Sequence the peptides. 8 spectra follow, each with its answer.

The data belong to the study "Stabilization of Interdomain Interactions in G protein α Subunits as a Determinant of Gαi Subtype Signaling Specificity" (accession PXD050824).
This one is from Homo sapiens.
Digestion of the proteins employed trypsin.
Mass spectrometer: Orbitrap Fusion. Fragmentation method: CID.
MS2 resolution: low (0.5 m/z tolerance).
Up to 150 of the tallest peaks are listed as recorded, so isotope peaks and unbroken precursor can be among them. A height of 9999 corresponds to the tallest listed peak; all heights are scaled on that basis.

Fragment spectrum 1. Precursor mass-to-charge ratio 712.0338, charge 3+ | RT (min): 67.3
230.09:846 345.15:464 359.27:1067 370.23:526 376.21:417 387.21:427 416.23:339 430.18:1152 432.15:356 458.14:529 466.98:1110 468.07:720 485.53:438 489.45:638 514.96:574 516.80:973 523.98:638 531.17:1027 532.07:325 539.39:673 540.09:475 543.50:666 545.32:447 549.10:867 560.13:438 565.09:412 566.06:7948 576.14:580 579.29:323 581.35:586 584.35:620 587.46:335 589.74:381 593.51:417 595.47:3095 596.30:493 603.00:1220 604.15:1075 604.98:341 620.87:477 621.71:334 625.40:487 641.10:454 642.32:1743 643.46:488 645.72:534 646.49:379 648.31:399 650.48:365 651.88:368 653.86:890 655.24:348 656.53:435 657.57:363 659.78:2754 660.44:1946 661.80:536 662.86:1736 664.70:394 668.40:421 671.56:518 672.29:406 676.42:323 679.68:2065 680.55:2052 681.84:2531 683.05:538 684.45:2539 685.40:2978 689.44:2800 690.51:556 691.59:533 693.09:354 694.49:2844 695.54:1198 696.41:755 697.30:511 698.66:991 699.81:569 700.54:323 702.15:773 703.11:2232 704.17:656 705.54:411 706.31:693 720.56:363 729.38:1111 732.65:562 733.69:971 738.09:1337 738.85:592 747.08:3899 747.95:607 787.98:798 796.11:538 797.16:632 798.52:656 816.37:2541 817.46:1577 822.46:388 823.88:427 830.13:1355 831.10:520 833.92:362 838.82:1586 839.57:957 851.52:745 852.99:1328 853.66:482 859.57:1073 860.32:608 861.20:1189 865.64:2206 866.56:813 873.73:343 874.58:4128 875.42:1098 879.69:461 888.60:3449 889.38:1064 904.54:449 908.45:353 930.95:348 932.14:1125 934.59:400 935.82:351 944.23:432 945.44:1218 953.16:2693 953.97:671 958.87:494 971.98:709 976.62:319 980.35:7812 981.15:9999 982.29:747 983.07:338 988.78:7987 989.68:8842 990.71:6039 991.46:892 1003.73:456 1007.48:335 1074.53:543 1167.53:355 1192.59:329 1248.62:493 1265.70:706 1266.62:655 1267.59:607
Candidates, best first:
- [+229.1629]-EALC[+57.0215]K[+229.1629]EESSPSAPDR [99%]
Matched peaks: 387.21 (y(3)) | 458.14 (y(4)) | 545.32 (y(5)) | 642.32 (y(6)) | 729.38 (y(7)) | 816.37 (y(8)) | 945.44 (y(9)) | 1074.53 (y(10)) | 852.99 (y(13)^2) | 888.60 (y(14)^2) | 359.27 (b(1)) | 430.18 (b(2)) | 595.47 (b(6)^2) | 659.78 (b(7)^2) | 747.08 (b(9)^2) | 838.82 (b(11)^2) | 874.58 (b(12)^2) | 980.35 (b(14)^2) | 685.40 (b(4)-H2O) | 694.49 (b(8)-H2O^2) | 738.09 (b(9)-H2O^2) | 830.13 (b(11)-H2O^2) | 865.64 (b(12)-H2O^2) | 643.46 (y(6) isotope) | 817.46 (y(8) isotope)

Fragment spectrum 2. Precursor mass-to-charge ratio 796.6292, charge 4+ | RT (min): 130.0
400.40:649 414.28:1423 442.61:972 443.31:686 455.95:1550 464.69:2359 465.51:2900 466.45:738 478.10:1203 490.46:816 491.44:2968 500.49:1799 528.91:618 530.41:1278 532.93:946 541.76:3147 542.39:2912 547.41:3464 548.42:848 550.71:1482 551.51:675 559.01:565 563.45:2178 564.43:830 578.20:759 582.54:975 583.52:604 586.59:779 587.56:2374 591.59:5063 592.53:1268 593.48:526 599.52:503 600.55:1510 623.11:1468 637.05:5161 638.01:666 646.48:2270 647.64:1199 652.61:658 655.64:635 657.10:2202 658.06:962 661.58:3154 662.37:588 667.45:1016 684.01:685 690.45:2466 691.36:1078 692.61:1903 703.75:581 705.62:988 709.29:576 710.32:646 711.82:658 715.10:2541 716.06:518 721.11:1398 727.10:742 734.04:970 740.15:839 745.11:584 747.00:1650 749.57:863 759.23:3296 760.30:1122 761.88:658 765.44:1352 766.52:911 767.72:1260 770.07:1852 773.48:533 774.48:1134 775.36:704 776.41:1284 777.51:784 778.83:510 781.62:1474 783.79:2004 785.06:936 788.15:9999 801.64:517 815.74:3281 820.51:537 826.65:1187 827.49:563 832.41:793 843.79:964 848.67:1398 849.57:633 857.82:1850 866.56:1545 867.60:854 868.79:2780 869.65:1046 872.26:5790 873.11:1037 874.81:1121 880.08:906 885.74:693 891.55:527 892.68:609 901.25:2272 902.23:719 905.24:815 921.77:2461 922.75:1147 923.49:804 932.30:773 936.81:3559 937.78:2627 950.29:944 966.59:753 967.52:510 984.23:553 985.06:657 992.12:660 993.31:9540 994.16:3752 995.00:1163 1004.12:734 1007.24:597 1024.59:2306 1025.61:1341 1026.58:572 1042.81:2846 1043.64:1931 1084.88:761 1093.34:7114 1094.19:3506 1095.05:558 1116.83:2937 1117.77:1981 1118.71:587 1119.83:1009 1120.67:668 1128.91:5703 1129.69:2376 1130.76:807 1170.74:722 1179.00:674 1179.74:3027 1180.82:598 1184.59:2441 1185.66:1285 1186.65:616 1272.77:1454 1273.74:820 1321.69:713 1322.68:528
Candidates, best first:
- [+229.1629]-NSVC[+57.0215]HTATVIANSFMHC[+57.0215]GTTSDQFLR [99%]
Matched peaks: 563.45 (y(4)) | 765.44 (y(6)) | 1024.59 (y(9)) | 1184.59 (y(10)) | 1321.69 (y(11)) | 843.79 (y(14)^2) | 936.81 (y(16)^2) | 993.31 (y(17)^2) | 1042.81 (y(18)^2) | 1093.34 (y(19)^2) | 1128.91 (y(20)^2) | 530.41 (b(3)) | 690.45 (b(4)) | 500.49 (b(7)^2) | 600.55 (b(9)^2) | 692.61 (b(11)^2) | 749.57 (b(12)^2) | 414.28 (b(5)^2 or b(2)-NH3) | 866.56 (y(7) or b(14)^2) | 564.43 (y(4) isotope) | 691.36 (b(4) isotope) | 1025.61 (y(9) isotope) | 1185.66 (y(10) isotope) | 1322.68 (y(11) isotope)

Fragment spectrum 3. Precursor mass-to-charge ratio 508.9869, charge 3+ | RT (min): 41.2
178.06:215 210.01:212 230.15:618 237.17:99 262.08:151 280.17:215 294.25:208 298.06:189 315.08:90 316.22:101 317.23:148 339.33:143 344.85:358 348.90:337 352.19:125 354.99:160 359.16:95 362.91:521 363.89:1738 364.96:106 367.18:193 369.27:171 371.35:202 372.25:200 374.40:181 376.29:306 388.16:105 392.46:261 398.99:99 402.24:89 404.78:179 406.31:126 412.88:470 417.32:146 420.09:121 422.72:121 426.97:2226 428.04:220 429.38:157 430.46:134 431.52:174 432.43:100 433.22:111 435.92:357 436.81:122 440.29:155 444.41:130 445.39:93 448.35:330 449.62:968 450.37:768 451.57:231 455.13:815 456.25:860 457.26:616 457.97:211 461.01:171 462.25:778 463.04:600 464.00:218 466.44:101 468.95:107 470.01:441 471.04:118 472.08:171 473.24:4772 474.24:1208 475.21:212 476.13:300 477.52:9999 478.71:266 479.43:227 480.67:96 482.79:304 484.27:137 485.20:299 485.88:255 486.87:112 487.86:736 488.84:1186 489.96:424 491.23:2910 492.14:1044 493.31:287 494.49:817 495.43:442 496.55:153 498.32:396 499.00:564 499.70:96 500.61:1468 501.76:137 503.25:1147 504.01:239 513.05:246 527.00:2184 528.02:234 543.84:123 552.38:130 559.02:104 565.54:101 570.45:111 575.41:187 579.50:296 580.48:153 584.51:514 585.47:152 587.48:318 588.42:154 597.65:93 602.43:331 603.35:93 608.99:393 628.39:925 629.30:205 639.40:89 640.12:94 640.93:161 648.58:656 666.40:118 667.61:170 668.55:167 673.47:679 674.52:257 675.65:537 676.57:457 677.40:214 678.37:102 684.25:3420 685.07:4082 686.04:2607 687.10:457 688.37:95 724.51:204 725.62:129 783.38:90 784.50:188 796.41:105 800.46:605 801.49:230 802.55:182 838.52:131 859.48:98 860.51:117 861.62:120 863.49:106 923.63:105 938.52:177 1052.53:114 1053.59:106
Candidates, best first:
- [+229.1629]-K[+229.1629]HQAEPK[+229.1629] [99%]
Matched peaks: 376.29 (y(1)) | 473.24 (y(2)) | 602.43 (y(3)) | 673.47 (y(4)) | 587.48 (b(1)) | 724.51 (b(2)) | 426.97 (b(3)^2) | 527.00 (b(5)^2) | 456.25 (y(2)-NH3) | 503.25 (prec-H2O^3) | 474.24 (y(2) isotope) | 588.42 (b(1) isotope) | 603.35 (y(3) isotope) | 674.52 (y(4) isotope)

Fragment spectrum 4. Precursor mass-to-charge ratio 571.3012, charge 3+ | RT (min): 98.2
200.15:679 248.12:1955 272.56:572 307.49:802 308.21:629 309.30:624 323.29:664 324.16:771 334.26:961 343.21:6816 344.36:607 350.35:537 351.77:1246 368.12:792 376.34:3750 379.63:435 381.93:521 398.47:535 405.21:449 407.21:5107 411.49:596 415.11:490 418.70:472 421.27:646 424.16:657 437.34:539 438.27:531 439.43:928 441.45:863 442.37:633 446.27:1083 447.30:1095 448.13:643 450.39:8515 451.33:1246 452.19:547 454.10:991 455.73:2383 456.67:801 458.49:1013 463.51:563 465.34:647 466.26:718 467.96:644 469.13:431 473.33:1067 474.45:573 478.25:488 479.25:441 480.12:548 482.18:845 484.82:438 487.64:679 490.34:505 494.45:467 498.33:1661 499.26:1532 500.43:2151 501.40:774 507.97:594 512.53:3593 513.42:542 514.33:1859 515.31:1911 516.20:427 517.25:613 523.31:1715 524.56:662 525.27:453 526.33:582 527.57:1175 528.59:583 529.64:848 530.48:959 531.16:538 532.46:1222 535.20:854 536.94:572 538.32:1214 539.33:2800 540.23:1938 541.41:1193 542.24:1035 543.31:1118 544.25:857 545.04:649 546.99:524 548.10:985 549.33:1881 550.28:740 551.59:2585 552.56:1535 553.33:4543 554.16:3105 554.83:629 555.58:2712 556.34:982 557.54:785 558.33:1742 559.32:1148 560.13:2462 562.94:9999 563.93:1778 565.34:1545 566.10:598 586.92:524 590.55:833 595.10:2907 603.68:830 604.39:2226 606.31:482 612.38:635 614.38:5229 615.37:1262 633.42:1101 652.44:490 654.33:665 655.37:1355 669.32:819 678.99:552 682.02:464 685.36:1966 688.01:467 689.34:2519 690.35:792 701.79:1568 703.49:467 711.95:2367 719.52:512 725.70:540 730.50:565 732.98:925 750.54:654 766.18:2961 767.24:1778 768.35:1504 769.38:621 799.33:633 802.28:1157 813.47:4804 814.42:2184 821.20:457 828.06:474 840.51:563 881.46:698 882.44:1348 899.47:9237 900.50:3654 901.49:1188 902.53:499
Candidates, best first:
- [+229.1629]-ESPAAQPLLEHQY [99%]
Matched peaks: 447.30 (y(3)) | 689.34 (y(5)) | 899.47 (y(7)) | 450.39 (y(7)^2) | 514.33 (y(8)^2) | 446.27 (b(2)) | 543.31 (b(3)) | 614.38 (b(4)) | 685.36 (b(5)) | 343.21 (b(5)^2) | 813.47 (b(6)) | 407.21 (b(6)^2) | 455.73 (b(7)^2) | 512.53 (b(8)^2) | 633.42 (b(10)^2) | 701.79 (b(11)^2) | 766.18 (b(12)^2) | 515.31 (a(3)) | 615.37 (b(4) isotope) | 690.35 (y(5) isotope) | 814.42 (b(6) isotope) | 900.50 (y(7) isotope)

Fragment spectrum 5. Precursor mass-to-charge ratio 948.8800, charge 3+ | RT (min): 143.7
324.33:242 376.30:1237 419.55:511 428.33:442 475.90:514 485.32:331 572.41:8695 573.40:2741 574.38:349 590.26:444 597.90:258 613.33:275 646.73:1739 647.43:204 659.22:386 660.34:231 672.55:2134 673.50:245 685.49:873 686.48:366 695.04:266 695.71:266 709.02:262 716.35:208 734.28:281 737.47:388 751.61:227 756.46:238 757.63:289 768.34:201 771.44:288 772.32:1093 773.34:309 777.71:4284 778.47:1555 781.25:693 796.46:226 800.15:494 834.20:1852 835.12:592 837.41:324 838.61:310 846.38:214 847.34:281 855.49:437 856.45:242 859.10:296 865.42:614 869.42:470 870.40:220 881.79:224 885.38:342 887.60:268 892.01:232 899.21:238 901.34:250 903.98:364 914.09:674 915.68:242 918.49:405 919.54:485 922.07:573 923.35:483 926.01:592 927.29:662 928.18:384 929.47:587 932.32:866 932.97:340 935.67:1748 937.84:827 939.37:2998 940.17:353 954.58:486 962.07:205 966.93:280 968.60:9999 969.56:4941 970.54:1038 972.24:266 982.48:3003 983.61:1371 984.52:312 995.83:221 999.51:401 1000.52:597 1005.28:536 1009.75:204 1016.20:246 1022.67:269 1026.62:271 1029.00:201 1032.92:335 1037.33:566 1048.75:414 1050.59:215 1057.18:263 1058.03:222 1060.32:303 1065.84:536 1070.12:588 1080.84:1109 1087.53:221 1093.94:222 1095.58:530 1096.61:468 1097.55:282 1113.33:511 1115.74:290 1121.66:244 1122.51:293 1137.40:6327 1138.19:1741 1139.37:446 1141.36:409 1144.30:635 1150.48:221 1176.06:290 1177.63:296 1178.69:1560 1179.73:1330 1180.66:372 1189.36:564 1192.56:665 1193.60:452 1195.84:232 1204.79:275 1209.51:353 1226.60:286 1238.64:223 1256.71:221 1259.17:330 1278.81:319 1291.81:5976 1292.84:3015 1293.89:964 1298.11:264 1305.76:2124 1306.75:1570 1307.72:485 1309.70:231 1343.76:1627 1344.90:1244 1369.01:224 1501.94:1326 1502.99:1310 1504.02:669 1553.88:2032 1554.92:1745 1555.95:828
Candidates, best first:
- [+229.1629]-VVPNESIPIIPIPDDMEAIPVK[+229.1629] [98%]
Matched peaks: 376.30 (y(1)) | 572.41 (y(3)) | 685.49 (y(4)) | 756.46 (y(5)) | 1343.76 (y(10)) | 672.55 (y(10)^2) | 1553.88 (y(12)) | 777.71 (y(12)^2) | 834.20 (y(13)^2) | 939.37 (y(15)^2) | 428.33 (b(2)) | 855.49 (b(6)) | 968.60 (b(7)) | 1178.69 (b(9)) | 1291.81 (b(10)) | 1501.94 (b(12)) | 1080.84 (b(18)^2) | 1137.40 (b(19)^2) | 573.40 (y(3) isotope) | 686.48 (y(4) isotope) | 856.45 (b(6) isotope) | 969.56 (b(7) isotope) | 1179.73 (b(9) isotope) | 1292.84 (b(10) isotope) | 1344.90 (y(10) isotope) | 1502.99 (b(12) isotope) | 1554.92 (y(12) isotope)

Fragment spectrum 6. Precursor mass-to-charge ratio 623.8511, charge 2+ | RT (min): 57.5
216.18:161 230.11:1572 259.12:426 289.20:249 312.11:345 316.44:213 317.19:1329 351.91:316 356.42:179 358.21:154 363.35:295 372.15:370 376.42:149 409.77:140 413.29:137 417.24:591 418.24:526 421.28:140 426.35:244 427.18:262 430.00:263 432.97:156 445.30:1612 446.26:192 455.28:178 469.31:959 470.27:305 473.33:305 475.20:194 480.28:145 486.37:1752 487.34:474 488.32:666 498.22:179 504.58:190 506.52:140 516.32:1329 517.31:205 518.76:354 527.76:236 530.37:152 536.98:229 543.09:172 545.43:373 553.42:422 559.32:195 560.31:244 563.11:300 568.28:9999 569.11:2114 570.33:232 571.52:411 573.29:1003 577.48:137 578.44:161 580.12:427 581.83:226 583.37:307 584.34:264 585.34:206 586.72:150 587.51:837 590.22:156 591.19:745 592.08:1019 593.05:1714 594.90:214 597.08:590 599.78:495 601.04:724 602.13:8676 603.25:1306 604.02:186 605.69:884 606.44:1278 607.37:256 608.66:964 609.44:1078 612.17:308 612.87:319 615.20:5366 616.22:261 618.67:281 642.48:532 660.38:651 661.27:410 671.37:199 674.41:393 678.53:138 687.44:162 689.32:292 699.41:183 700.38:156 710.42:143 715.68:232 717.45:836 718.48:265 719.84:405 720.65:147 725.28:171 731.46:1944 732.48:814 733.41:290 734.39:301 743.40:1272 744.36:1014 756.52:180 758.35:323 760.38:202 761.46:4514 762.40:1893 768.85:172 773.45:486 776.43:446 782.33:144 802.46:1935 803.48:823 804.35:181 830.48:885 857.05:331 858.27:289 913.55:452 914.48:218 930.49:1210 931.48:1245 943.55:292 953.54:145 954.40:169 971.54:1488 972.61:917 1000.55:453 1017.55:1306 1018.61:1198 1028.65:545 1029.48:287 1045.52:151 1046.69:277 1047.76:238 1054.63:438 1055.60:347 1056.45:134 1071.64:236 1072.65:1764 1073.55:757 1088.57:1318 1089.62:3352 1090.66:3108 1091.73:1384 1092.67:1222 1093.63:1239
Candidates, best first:
- [+229.1629]-SQAGSTPLTR [99%]
Matched peaks: 486.37 (y(4)) | 587.51 (y(5)) | 674.41 (y(6)) | 731.46 (y(7)) | 802.46 (y(8)) | 930.49 (y(9)) | 317.19 (b(1)) | 445.30 (b(2)) | 516.32 (b(3)) | 573.29 (b(4)) | 660.38 (b(5)) | 761.46 (b(6)) | 971.54 (b(8)) | 1072.65 (b(9)) | 469.31 (y(4)-NH3) | 913.55 (y(9)-NH3) | 642.48 (b(5)-H2O) | 743.40 (b(6)-H2O) | 1054.63 (b(9)-H2O) | 289.20 (a(1)) | 417.24 (a(2)) | 488.32 (a(3)) | 545.43 (a(4)) | 830.48 (a(7)) | 615.20 (prec-H2O^2) | 446.26 (b(2) isotope) | 470.27 (y(4)-NH3 isotope) | 487.34 (y(4) isotope) | 517.31 (b(3) isotope) | 732.48 (y(7) isotope) | 762.40 (b(6) isotope) | 803.48 (y(8) isotope) | 914.48 (y(9)-NH3 isotope) | 972.61 (b(8) isotope) | 1073.55 (b(9) isotope)

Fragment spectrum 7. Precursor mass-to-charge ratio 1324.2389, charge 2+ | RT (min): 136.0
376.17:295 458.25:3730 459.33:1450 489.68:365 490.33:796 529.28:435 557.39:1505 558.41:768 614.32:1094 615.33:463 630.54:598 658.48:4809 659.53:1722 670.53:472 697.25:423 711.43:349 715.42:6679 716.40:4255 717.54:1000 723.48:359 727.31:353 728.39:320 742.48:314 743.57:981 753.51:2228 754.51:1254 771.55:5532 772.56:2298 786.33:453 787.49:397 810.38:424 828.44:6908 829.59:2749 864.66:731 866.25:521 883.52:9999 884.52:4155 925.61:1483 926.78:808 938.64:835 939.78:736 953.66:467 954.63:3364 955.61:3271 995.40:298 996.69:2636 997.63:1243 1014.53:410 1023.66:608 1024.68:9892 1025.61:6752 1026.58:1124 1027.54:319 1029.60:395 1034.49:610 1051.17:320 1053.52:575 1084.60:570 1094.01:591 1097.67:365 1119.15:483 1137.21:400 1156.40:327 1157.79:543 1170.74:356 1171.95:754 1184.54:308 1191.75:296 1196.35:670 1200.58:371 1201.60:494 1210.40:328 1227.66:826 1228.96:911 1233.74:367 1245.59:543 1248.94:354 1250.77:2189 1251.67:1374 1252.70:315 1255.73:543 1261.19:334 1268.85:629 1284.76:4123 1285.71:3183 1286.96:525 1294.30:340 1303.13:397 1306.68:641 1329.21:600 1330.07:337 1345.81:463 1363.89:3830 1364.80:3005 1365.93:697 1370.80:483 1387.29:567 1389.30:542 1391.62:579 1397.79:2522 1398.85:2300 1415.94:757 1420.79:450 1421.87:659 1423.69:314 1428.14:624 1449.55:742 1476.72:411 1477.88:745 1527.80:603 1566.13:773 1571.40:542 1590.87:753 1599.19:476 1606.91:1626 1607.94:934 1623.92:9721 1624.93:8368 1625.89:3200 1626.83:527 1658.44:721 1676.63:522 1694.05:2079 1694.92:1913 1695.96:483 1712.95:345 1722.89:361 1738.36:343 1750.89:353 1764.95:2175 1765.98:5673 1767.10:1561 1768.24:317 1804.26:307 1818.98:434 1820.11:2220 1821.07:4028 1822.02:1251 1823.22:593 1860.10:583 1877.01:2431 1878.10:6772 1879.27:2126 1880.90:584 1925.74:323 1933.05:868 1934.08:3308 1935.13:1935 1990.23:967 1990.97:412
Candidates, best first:
- [+229.1629]-LDVTLGPVPEIGGSEAPAPQNK[+229.1629] [99%]
Matched peaks: 490.33 (y(2)) | 715.42 (y(4)) | 883.52 (y(6)) | 954.63 (y(7)) | 1170.74 (y(9)) | 1227.66 (y(10)) | 1284.76 (y(11)) | 1397.79 (y(12)) | 1623.92 (y(14)) | 1722.89 (y(15)) | 1820.11 (y(16)) | 1877.01 (y(17)) | 1990.23 (y(18)) | 458.25 (b(2)) | 557.39 (b(3)) | 658.48 (b(4)) | 771.55 (b(5)) | 828.44 (b(6)) | 925.61 (b(7)) | 1024.68 (b(8)) | 1250.77 (b(10)) | 1363.89 (b(11)) | 1420.79 (b(12)) | 1477.88 (b(13)) | 1694.05 (b(15)) | 1764.95 (b(16)) | 1933.05 (b(18)) | 1606.91 (y(14)-NH3) | 1860.10 (y(17)-NH3) | 753.51 (b(5)-H2O) | 1345.81 (b(11)-H2O) | 630.54 (a(4)) | 743.57 (a(5)) | 996.69 (a(8)) | 459.33 (b(2) isotope) | 659.53 (b(4) isotope) | 754.51 (b(5)-H2O isotope) | 772.56 (b(5) isotope) | 829.59 (b(6) isotope) | 884.52 (y(6) isotope) | 926.78 (b(7) isotope) | 1025.61 (b(8) isotope) | 1251.67 (b(10) isotope) | 1285.71 (y(11) isotope) | 1364.80 (b(11) isotope) | 1398.85 (y(12) isotope) | 1607.94 (y(14)-NH3 isotope) | 1624.93 (y(14) isotope) | 1694.92 (b(15) isotope)

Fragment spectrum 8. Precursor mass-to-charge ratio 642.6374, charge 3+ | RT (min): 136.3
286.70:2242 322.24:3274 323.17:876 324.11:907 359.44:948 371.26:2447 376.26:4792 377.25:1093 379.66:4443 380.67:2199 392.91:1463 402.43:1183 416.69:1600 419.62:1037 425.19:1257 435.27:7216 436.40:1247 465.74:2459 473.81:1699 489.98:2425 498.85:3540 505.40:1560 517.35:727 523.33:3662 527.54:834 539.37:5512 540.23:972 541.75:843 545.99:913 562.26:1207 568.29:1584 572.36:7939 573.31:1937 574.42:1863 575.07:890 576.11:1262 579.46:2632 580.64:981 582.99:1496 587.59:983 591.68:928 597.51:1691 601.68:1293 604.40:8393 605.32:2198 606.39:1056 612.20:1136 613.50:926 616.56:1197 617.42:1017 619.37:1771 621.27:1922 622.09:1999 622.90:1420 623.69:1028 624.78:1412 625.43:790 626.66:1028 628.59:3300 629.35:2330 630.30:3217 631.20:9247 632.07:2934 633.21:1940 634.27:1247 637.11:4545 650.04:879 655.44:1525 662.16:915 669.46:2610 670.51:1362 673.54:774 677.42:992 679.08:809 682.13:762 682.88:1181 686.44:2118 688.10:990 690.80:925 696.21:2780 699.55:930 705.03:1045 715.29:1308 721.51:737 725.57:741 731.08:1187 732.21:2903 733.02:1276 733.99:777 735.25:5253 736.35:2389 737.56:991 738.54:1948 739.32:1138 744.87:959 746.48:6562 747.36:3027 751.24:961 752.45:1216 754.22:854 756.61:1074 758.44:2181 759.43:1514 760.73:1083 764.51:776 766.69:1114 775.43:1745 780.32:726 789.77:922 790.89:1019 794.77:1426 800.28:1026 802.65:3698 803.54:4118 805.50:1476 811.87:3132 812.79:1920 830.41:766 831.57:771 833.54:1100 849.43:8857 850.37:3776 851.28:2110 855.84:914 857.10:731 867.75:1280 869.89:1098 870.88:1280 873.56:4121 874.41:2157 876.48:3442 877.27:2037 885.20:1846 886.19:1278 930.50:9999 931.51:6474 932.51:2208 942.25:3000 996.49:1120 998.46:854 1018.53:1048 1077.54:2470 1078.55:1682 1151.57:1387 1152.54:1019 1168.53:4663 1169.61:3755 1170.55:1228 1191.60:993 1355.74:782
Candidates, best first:
- [+229.1629]-EMNMNFGDWHLFR [99%]
Matched peaks: 322.24 (y(2)) | 435.27 (y(3)) | 572.36 (y(4)) | 758.44 (y(5)) | 873.56 (y(6)) | 930.50 (y(7)) | 465.74 (y(7)^2) | 1077.54 (y(8)) | 539.37 (y(8)^2) | 1191.60 (y(9)) | 523.33 (y(12)^3) | 604.40 (b(3)) | 735.25 (b(4)) | 849.43 (b(5)) | 996.49 (b(6)) | 498.85 (b(6)^2) | 1168.53 (b(8)) | 746.48 (b(10)^2) | 876.48 (b(12)^2) | 436.40 (y(3) isotope) | 573.31 (y(4) isotope) | 605.32 (b(3) isotope) | 736.35 (b(4) isotope) | 850.37 (b(5) isotope) | 874.41 (y(6) isotope) | 931.51 (y(7) isotope) | 1078.55 (y(8) isotope) | 1169.61 (b(8) isotope)